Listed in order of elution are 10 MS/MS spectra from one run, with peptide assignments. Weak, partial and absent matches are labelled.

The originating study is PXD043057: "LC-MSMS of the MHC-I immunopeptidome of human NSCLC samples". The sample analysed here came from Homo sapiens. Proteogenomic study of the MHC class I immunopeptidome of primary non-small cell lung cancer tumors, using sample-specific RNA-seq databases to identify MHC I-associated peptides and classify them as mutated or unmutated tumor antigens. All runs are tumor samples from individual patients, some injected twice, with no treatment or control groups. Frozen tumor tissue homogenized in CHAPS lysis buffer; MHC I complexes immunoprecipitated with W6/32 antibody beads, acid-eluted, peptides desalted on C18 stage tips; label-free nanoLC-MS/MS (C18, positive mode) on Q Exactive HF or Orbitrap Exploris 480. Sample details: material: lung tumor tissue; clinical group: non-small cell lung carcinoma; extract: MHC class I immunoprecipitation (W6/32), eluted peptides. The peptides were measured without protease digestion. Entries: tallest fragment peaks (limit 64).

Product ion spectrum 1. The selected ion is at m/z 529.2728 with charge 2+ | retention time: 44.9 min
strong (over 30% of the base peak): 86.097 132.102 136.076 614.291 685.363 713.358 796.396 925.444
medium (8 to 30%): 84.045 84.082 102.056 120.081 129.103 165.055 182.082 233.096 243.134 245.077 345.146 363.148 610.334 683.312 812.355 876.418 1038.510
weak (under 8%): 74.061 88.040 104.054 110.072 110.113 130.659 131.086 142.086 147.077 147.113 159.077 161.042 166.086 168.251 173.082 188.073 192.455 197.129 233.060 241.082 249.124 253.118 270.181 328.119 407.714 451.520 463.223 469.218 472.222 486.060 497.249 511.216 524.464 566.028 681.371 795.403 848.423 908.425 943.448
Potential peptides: unidentified
Precursor neutral mass: 1056.531 Da

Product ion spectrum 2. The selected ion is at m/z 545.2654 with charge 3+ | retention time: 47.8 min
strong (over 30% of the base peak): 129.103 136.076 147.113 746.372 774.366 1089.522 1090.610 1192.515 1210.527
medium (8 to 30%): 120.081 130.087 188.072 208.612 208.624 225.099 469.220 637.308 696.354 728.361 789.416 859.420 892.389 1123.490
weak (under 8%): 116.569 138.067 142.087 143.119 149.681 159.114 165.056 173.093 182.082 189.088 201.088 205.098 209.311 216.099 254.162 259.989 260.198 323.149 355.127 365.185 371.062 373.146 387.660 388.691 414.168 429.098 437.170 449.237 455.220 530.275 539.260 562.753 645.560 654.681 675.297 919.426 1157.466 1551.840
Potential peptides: no reliable match
Precursor neutral mass: 1632.774 Da

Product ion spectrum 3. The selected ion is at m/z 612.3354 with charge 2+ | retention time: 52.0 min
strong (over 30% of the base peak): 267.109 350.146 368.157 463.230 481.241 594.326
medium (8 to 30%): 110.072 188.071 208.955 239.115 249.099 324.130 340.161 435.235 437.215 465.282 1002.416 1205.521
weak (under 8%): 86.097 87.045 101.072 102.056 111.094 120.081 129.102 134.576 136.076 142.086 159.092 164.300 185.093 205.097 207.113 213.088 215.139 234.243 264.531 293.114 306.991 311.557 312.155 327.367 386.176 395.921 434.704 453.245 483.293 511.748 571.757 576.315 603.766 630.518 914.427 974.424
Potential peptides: not identified
Precursor neutral mass: 1222.656 Da

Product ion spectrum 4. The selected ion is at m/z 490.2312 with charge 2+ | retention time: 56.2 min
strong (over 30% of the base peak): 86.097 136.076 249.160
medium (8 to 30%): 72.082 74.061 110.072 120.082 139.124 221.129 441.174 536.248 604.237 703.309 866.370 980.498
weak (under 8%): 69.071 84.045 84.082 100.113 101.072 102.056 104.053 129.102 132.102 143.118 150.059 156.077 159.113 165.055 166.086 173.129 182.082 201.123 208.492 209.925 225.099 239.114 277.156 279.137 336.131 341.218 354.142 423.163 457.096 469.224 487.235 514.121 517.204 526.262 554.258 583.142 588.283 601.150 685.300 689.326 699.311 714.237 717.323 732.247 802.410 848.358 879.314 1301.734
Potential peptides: unassigned
Precursor neutral mass: 978.448 Da

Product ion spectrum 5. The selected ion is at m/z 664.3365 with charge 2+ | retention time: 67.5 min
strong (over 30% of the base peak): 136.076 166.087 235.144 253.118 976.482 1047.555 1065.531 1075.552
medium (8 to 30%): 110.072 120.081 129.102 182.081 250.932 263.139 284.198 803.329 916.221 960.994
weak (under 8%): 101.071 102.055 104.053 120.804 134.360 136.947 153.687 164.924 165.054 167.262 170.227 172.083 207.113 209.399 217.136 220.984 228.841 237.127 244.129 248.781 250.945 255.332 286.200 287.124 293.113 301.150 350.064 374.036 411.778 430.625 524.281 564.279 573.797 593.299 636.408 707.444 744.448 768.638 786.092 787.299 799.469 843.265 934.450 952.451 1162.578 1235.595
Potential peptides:
  VYLDRGTGNVSF (probable, 90%)
PTMs: none; Molecular formula: C59H90N16O19; Theoretical neutral mass: 1326.6568 Da; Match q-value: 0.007; Source protein: E3 ubiquitin-protein ligase TRIM4 (TRIM4, Q9C037); Protein positions: 448-459; Organism: Homo sapiens; Precursor neutral mass: 1326.658 Da
Marked peaks: 120.081 F immonium; 136.076 Y immonium; 166.087 y1; 235.144 a2; 253.118 y2; 263.139 b2; 301.150 internal NVS; 952.451 y9; 976.482 b9; 1047.555 a10; 1065.531 y10; 1075.552 b10; 1162.578 b11

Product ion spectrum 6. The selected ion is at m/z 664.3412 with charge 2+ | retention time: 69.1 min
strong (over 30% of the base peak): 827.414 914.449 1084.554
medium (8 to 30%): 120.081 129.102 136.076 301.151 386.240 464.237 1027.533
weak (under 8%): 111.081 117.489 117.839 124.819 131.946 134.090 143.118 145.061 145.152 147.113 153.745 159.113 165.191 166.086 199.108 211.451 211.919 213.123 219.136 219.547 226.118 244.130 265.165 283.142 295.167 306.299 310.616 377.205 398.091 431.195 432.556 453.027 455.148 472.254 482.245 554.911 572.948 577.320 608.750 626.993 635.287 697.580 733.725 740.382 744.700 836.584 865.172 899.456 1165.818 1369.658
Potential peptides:
  SGVGLSSYLSTEK (confident, 99%)
PTMs: none; Molecular formula: C57H94N14O22; Theoretical neutral mass: 1326.6667 Da; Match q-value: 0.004; Source protein: Specifically androgen-regulated gene protein (SARG, Q9BW04); Protein positions: 487-499; Organism: Homo sapiens; Precursor neutral mass: 1326.668 Da
Marked peaks: 129.102 y1-H2O; 136.076 Y immonium; 145.061 b2; 147.113 y1; 226.118 b3-H2O; 244.130 b3; 283.142 b4-H2O; 301.151 b4; 377.205 y3; 464.237 y4; 577.320 y5; 740.382 y6; 827.414 y7; 914.449 y8; 1027.533 y9; 1084.554 y10

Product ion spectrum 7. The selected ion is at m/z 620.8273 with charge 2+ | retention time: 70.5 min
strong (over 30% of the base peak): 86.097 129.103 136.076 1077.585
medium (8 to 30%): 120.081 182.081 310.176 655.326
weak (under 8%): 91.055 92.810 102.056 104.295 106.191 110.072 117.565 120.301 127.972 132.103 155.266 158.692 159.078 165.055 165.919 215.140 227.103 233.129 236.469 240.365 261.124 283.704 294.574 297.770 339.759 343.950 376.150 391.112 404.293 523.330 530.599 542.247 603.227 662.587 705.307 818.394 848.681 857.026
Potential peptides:
  YPESEVIIKY (probable, 90%)
PTMs: none; Molecular formula: C59H89N11O18; Theoretical neutral mass: 1239.6387 Da; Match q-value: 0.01; Source protein: Uncharacterized protein KIAA0825 (KIAA0825, Q8IV33); Protein positions: 203-212; Organism: Homo sapiens; Precursor neutral mass: 1239.640 Da
Marked peaks: 86.097 L/I immonium; 102.056 E immonium; 136.076 Y immonium; 182.081 y1; 227.103 internal PE; 233.129 a2; 261.124 b2; 310.176 y2; 542.247 internal PESEV; 655.326 internal PESEVI; 705.307 b6; 818.394 b7; 1077.585 y9

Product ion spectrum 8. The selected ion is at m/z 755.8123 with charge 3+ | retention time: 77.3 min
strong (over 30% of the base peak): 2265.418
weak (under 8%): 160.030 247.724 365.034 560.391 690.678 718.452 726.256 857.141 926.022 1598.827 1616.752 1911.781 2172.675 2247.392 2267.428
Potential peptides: no peptide assigned
Precursor neutral mass: 2264.415 Da

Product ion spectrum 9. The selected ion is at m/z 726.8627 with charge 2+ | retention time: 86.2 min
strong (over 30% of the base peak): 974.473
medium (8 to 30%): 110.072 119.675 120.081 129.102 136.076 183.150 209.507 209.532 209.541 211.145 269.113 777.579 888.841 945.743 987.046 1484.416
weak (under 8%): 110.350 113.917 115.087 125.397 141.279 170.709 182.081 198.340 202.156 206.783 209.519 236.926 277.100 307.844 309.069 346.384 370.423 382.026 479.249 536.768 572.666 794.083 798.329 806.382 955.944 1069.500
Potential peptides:
  FPRFEEPAPLSY (probable, 85%)
  other (unlikely, 15%)
PTMs: none; Molecular formula: C70H97N15O19; Theoretical neutral mass: 1451.7085 Da; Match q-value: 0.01; Source protein: Tight junction protein 1 (TJP1, Q07157); Protein positions: 1129-1140; Organism: Homo sapiens; Precursor neutral mass: 1451.711 Da
Marked peaks: 120.081 F immonium; 136.076 Y immonium; 182.081 y1; 269.113 y2; 479.249 y4; 806.382 b6; 974.473 b8

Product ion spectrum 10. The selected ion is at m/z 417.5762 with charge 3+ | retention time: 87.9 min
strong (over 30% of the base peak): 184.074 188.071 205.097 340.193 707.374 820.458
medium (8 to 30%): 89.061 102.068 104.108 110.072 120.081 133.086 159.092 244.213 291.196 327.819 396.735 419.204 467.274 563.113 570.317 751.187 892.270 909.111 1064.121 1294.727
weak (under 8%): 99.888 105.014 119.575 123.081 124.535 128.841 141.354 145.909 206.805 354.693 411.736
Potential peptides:
  RYLHHLLLW (probable, 95%)
PTMs: none; Molecular formula: C62H91N17O11; Theoretical neutral mass: 1249.7084 Da; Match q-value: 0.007; Source protein: Transmembrane protein 64 (TMEM64, Q6YI46); Protein positions: 142-150; Organism: Homo sapiens; Precursor neutral mass: 1249.707 Da
Marked peaks: 110.072 H immonium; 159.092 W immonium; 205.097 y1; 467.274 b7++; 570.317 b4; 707.374 b5; 820.458 b6